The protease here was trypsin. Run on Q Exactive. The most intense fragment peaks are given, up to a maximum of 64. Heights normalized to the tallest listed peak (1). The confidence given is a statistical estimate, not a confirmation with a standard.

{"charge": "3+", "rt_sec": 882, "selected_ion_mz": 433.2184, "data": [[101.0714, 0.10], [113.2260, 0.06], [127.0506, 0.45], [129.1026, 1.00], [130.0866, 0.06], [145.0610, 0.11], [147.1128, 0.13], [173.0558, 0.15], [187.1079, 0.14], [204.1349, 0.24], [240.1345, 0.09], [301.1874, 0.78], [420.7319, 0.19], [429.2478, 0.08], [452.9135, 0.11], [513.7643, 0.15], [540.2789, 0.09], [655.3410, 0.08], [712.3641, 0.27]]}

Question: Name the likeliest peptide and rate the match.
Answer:
1. GDVGEKGPEGAPGK 0.99

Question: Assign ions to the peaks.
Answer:
129.10,y1-18
130.09,y1-17
145.06,a2
147.11,y1
173.06,b2
187.11,y2-17
204.13,y2
301.19,y3
420.73,y9^2+
429.25,y5
513.76,y11^2+
540.28,y6-18
655.34,y7
712.36,y8

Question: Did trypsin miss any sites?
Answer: The chain stayed uncut after K6, which makes 1.

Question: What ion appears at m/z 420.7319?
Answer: The peak at m/z 420.7319 is y9^2+: the last 9 residues (KGPEGAPGK), charge 2+.

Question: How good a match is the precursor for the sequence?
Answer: Compared with the calculated m/z (433.2176), the error amounts to +1.8 ppm.